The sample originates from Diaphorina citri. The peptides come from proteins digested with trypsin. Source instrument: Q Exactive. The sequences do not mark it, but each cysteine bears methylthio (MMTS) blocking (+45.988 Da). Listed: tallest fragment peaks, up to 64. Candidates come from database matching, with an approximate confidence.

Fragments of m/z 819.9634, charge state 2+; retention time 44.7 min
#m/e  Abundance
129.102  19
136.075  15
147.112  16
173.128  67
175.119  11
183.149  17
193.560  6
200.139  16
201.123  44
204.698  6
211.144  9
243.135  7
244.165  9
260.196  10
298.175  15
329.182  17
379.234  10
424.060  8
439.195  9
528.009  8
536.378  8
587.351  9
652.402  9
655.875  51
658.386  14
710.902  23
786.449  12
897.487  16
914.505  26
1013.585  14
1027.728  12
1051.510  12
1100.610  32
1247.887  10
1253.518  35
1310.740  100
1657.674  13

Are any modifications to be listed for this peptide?
No modifications to list.

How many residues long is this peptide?
Length: 15 residues.

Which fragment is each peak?
1310.740 y12 | 173.128 a2 | 655.875 y12++ | 201.123 b2 | 1100.610 y10 | 914.505 y8 | 710.902 y13-H2O++ | 129.102 y1-H2O | 183.149 internal PL-CO | 329.182 b3 | 897.487 y8-NH3 | 147.112 y1 | 298.175 internal PLS | 1013.585 y9 | 658.386 y6 | 786.449 y7 | 260.196 y2 | 587.351 y5 | 211.144 internal PL

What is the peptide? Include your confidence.
SLQPLSVQQAQQALK (prob. 0.99)